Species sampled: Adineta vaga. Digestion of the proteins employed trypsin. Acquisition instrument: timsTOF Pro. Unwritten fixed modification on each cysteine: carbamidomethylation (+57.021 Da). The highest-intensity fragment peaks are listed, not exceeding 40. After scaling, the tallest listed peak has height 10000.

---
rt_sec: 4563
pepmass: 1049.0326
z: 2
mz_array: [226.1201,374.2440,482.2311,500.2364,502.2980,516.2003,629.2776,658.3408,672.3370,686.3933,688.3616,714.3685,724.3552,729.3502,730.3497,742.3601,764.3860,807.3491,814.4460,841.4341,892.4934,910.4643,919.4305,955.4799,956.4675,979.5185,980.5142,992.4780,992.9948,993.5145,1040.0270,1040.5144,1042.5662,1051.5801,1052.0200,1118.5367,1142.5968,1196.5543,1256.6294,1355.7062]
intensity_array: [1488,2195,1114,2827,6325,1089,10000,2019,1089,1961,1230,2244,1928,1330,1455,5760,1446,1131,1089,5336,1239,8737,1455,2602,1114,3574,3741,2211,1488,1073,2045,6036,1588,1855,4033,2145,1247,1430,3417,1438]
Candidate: LPSSDELVNYSNYLQLNK
Estimated probability: 0.99
Could also be: none close
Mods: none | Calculated mass: 2096.0426 Da | Error: +3.8 ppm | Explained intensity: 64% | Bond coverage: 10 of 17 | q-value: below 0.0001 | Order taken from the database: P2-D5, N12-L14, L16-K18
Marked peaks:
374.2440 y3
482.2311 b5-18
500.2364 b5
502.2980 y4
629.2776 b6
714.3685 a7
724.3552 b7-18
742.3601 b7
841.4341 b8
892.4934 y7
955.4799 b9
979.5185 y8
980.5142 y8+i
992.4780 y17^2
1040.0270 prec-18^2
1040.5144 prec-17^2
1118.5367 b10
1142.5968 y9
1256.6294 y10
1355.7062 y11